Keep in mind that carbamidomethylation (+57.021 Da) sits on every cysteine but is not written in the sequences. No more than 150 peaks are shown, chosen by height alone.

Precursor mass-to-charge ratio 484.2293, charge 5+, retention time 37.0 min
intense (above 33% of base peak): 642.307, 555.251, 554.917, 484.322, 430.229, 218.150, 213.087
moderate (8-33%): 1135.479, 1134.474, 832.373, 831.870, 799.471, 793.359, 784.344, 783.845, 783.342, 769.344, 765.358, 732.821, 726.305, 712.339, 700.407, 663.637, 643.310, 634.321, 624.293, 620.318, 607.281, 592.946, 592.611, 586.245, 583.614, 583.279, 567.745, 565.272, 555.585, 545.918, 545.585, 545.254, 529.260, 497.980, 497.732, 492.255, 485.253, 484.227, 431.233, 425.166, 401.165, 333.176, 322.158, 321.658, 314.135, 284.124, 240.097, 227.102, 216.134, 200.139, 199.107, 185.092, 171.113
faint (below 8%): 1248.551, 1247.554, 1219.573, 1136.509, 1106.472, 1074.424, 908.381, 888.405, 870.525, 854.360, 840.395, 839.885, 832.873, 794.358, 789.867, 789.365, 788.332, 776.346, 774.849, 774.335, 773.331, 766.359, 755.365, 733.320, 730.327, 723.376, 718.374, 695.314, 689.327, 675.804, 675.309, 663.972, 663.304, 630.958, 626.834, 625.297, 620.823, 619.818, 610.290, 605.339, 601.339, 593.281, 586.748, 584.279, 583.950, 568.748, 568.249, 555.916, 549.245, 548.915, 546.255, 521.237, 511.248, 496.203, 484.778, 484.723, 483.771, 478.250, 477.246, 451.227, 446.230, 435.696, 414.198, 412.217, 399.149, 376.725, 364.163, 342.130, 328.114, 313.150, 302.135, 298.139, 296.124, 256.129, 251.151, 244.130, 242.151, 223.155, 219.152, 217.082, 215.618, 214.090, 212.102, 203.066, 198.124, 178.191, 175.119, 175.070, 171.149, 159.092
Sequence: PTDSKPEDWDKPEHIPDPDAK (0.99)
Calculated monoisotopic mass: 2416.1183 Da | Explained intensity: 58% | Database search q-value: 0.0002 | Protein match: Calreticulin (CALR, P27797) | Protein's organism: Homo sapiens | Measured neutral mass: 2416.110 Da | Termini: one end was not made by the enzyme
Labelled peaks: 218.150 y2+, 333.176 y3+, 430.229 y4+, 215.618 y4++, 545.254 y5+, 642.307 y6+, 321.658 y6++, 511.248 y9++, 199.107 b2+, 314.135 b3+, 401.165 b4+, 529.260 b5+, 435.696 b8++, 586.245 b10++, 831.870 b14++, 554.917 b14+++, 888.405 b15++, 592.611 b15+++, 663.304 b17+++, 200.139 y2-H2O+, 412.217 y4-H2O+, 624.293 y6-H2O+, 296.124 b3-H2O+, 256.129 b5-H2O++, 171.113 a2+, 484.227 parent^5, 175.070 int(DS-CO), 185.092 int(PD-CO), 198.124 int(SK-H2O), 203.066 int(DS), 213.087 int(PD), 216.134 int(SK), 217.082 int(TD), 223.155 int(HI-CO), 227.102 int(PE), 244.130 int(DK), 251.151 int(HI), 284.124 int(PDA), 328.114 int(DPD), 342.130 int(PED), 364.163 int(PEH), 399.149 int(DPDA), 425.166 int(PDPD), 477.246 int(PEHI), 492.255 int(KPEH), 496.203 int(PDPDA), 689.327 int(PEHIPD), 159.092 imm W, 214.090 int(PD) isotope, 219.152 y2+ isotope, 322.158 y6++ isotope, 431.233 y4+ isotope, 478.250 int(PEHI) isotope, 546.255 y5+ isotope, 555.251 b14+++ isotope, 555.585 b14+++ 2nd isotope, 555.916 b14+++ 3rd isotope, 586.748 b10++ isotope, 592.946 b15+++ isotope, 593.281 b15+++ 2nd isotope, 625.297 y6-H2O+ isotope, 643.310 y6+ isotope, 663.637 b17+++ isotope, 663.972 b17+++ 2nd isotope, 832.373 b14++ isotope, 832.873 b14++ 2nd isotope

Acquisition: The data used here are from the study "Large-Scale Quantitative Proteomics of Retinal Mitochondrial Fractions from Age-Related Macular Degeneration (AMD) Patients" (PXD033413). The origin of the sample is Homo sapiens. Sample details: material: retinal pigment epithelium, organelle-enriched fraction; clinical group: no AMD (Minnesota Grading System stage 1). enzyme=trypsin. MS/MS acquired on Orbitrap Fusion Lumos.